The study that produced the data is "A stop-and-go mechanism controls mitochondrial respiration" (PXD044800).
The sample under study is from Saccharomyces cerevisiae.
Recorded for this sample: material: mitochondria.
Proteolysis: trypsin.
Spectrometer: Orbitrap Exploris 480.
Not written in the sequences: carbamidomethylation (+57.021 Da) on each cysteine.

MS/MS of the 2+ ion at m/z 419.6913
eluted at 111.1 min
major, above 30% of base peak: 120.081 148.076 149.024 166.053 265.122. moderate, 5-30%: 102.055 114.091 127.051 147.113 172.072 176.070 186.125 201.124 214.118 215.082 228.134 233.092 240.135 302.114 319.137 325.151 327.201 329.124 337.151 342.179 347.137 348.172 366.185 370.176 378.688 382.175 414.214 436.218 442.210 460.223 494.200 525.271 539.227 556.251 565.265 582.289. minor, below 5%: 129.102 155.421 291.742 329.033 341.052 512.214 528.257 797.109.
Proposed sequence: (fo)-FGNLNVM(ox) [moderate, 80%]
Precursor neutral mass: 837.368 Da
Fragment matches:
- 166.053: y1
- 265.122: y2
- 176.070: b1
- 233.092: b2
- 347.137: b3
- 460.223: b4
- 102.055: y1-CH4SO
- 201.124: y2-CH4SO
- 215.082: b2-H2O
- 329.124: b3-H2O
- 442.210: b4-H2O
- 556.251: b5-H2O
- 148.076: a1
- 319.137: a3
- 172.072: int. GN
- 186.125: int. NV-CO
- 214.118: int. NV
- 228.134: int. NL
- 327.201: int. LNV
- 342.179: int. NLN
- 120.081: immonium F